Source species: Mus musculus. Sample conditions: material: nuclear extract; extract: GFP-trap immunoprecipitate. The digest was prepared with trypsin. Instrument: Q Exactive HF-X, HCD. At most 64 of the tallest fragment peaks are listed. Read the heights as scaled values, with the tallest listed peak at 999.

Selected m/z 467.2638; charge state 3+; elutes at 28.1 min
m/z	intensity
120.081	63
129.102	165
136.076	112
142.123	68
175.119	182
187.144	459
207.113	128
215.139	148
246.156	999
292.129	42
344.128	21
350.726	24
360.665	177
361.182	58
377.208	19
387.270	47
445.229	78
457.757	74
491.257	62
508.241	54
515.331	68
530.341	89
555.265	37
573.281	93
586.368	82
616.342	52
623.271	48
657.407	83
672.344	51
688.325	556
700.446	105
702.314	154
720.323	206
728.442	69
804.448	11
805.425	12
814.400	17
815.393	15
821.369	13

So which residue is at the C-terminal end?
Arginine, i.e. R.

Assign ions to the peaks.
- 175.119: y(1)
- 387.270: y(3)
- 515.331: y(4)
- 555.265: b(5)-H2O
- 573.281: b(5)
- 586.368: y(5)
- 657.407: y(6)
- 672.344: b(6)
- 728.442: y(7)

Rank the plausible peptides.
#1 QRNSSVAAAQLVR [confident]

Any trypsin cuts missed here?
Yes: after R2 (1 in all).

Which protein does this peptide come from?
Terminal uridylyltransferase 4 (Tut4, B2RX14), residues 1381 to 1393.

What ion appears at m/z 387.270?
The m/z 387.270 peak is y(3), meaning the last 3 residues (LVR), charge 1+.

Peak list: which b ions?
b5 and b6.